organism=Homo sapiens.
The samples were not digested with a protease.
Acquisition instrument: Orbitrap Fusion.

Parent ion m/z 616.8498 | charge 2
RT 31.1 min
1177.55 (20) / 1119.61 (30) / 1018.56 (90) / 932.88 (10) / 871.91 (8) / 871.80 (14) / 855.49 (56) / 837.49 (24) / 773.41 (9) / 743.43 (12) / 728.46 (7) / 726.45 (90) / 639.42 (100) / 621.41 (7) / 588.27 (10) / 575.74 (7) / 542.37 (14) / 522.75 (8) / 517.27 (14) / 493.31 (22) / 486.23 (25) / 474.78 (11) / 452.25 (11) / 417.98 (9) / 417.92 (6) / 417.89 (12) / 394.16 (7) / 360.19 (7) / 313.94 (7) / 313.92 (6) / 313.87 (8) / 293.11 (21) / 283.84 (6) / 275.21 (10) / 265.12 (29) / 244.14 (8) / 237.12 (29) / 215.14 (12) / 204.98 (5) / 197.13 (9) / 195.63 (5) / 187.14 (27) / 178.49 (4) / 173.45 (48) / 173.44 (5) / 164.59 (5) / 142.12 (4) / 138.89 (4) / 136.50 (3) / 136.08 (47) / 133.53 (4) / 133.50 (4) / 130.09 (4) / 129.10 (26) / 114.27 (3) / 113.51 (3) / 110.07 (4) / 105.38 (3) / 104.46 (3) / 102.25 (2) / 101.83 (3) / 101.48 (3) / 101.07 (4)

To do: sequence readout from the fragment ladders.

Charge 2+ and m/z 616.8498 put the neutral mass of the precursor at 1231.685 Da.

For the y series, read from the C-terminus and start from water plus a proton (19.018):
y2 275.21: +256.19 = perhaps K + K
y 542.37: +267.16 = residues not identified by this step
y 639.42: +97.05 = P
y 726.45: +87.03 = S
y 855.49: +129.04 = E
y 1018.56: +163.07 = Y
y 1119.61: +101.05 = T
Last y ion to whole peptide (MH+): 113.08 = L/I

That gives LTYESP(267.16 Da)(256.19 Da); these steps do not settle the rest. L = Leu or Ile.

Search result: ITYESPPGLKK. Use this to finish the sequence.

267.16 Da is PGL, whose residues add up to 267.158.
256.19 Da is KK, whose residues add up to 256.190.
Peptide mass: 1231.681 Da (calculated).

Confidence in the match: 99%
Ions assigned: 129.10 (y1-H2O); 130.09 (y1-NH3); 136.08 (imm. Y); 187.14 (a2); 197.13 (b2-H2O); 215.14 (b2); 237.12 (int TY-CO); 265.12 (int TY); 275.21 (y2); 293.11 (int YE); 360.19 (b3-H2O); 394.16 (int TYE); 493.31 (int PPGLK); 542.37 (y5); 639.42 (y6); 726.45 (y7); 837.49 (y8-H2O); 855.49 (y8); 1018.56 (y9); 1119.61 (y10)